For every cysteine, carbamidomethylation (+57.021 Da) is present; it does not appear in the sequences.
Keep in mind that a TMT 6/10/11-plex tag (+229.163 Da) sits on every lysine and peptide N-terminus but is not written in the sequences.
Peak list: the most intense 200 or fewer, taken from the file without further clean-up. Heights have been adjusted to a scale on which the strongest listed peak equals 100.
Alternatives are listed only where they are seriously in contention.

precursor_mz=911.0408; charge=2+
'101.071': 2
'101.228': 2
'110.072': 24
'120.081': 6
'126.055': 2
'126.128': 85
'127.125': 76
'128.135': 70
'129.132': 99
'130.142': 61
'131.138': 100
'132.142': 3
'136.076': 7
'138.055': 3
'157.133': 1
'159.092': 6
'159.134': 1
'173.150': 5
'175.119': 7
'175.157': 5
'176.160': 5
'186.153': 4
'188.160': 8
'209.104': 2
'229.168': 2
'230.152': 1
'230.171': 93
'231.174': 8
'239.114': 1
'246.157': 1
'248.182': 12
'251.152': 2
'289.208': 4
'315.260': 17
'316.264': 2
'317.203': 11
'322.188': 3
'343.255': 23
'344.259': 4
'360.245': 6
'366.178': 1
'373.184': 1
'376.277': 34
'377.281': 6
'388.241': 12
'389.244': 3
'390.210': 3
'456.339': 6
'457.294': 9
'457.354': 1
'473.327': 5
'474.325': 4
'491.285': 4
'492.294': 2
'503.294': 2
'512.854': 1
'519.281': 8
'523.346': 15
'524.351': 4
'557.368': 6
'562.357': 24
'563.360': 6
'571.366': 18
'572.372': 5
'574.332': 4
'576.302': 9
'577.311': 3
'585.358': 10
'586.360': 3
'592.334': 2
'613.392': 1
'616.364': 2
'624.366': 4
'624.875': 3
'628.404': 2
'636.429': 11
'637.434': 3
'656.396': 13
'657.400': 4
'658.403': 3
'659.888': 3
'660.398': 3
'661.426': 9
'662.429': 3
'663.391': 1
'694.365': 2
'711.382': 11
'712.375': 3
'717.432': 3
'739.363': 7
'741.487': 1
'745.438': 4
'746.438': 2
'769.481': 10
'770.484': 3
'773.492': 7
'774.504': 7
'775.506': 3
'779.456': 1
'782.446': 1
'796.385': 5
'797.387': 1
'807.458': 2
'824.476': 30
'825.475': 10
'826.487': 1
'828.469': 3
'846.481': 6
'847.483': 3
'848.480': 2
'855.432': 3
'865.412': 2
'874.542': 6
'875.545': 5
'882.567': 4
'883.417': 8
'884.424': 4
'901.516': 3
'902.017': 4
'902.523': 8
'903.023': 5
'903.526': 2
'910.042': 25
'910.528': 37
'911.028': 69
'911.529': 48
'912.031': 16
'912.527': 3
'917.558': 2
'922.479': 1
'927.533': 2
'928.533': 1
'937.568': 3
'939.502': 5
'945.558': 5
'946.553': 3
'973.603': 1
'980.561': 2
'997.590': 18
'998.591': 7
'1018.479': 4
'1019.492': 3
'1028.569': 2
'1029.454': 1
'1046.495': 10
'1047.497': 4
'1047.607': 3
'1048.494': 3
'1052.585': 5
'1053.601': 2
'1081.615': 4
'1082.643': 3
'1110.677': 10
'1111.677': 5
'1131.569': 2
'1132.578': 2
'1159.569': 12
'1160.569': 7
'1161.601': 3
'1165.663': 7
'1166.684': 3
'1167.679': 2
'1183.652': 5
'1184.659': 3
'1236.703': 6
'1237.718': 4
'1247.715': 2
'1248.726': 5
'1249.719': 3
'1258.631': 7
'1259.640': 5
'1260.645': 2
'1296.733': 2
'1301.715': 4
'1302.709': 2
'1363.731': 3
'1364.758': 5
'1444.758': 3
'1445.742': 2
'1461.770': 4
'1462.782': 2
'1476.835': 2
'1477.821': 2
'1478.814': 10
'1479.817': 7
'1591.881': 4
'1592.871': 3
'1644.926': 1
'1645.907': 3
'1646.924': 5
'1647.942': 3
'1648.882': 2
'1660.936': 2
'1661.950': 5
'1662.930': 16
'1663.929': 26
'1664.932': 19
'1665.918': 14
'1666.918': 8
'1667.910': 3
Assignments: 175.119 = y1 +R | 246.157 = y2 +A | 390.210 = y4 +GS | 503.294 = y5 +L | 574.332 = y6 +A | 711.382 = y7 +H | 824.476 = y8 +L | 939.502 = y9 +D | 1052.585 = y10 +L | 1165.663 = y11 +L | 1236.703 = y12 +A | 1364.758 = y13 +Q | 1478.814 = y14 +N | 343.255 = b1 +L | 457.294 = b2 +N | 585.358 = b3 +Q | 656.396 = b4 +A | 769.481 = b5 +L | 882.567 = b6 +L | 997.590 = b7 +D | 1110.677 = b8 +L | 1247.715 = b9 +H | 624.366 = b9 2+ | 659.888 = b10 2+ +A | 1646.924 = b14 | 373.184 = y4-NH3 | 694.365 = y7-NH3 | 807.458 = y8-NH3 | 922.479 = y9-NH3 | 1461.770 = y14-NH3 | 980.561 = b7-NH3 | 779.456 = b13-H2O 2+ | 315.260 = a1 | 557.368 = a3 | 741.487 = a5 | 902.017 = p-H2O 2+ | 902.523 = p-NH3 2+ | 911.028 = p 2+ | 322.188 = int(LHA) | 366.178 = int(DLH) | 101.071 = immonium Q | 110.072 = immonium H | 230.171 = whole tag | 126.128 = reporter ion | 127.125 = reporter ion | 128.135 = reporter ion | 129.132 = reporter ion | 130.142 = reporter ion | 131.138 = reporter ion | 132.142 = reporter ion iso1 | 231.174 = whole tag iso1 | 316.264 = a1 iso1 | 344.259 = b1 iso1 | 586.360 = b3 iso1 | 657.400 = b4 iso1 | 770.484 = b5 iso1 | 825.475 = y8 iso1 | 903.023 = p-NH3 2+ iso1 | 903.526 = p-NH3 2+ iso2 | 911.529 = p 2+ iso1 | 912.031 = p 2+ iso2 | 912.527 = p 2+ iso3 | 998.591 = b7 iso1 | 1111.677 = b8 iso1 | 1462.782 = y14-NH3 iso1 | 1479.817 = y14 iso1
ID: LNQALLDLHALGSAR
Conf.: fairly confident
Modifications: only the fixed ones
Elemental formula: C77[13C]4H138N23[15N]O23
Intensity explained: 60%
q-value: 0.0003
From protein: Ferritin light chain (FTL, P02792)
Residues: 107-121
Species: Homo sapiens
Observed mass: 1820.067 Da
Order taken from the database: G12-S13
Further peaks fit a co-eluting peptide: LLDSSTVTHLFK, 2+, precursor 910.04. Ions: 376.277 = y1 | 456.339 = b2 | 523.346 = y2 | 571.366 = b3 | 636.429 = y3 | 658.403 = b4 | 773.492 = y4 | 846.481 = b6 | 874.542 = y5 | 973.603 = y6 | 1183.652 = b9 | 1296.733 = b10 | 1476.835 = y11

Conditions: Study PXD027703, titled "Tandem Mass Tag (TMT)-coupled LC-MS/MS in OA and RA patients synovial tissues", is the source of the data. The biological source of the sample is Homo sapiens. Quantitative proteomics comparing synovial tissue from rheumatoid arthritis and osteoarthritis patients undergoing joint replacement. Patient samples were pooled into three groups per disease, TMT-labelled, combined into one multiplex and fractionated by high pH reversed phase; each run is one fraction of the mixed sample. The sample: run type: fraction series; material: synovial tissue; mixed groups: rheumatoid arthritis pools and osteoarthritis pools; extract: high pH reversed-phase peptide fraction. Protein cleavage by trypsin. Instrument and fragmentation method: Q Exactive, HCD.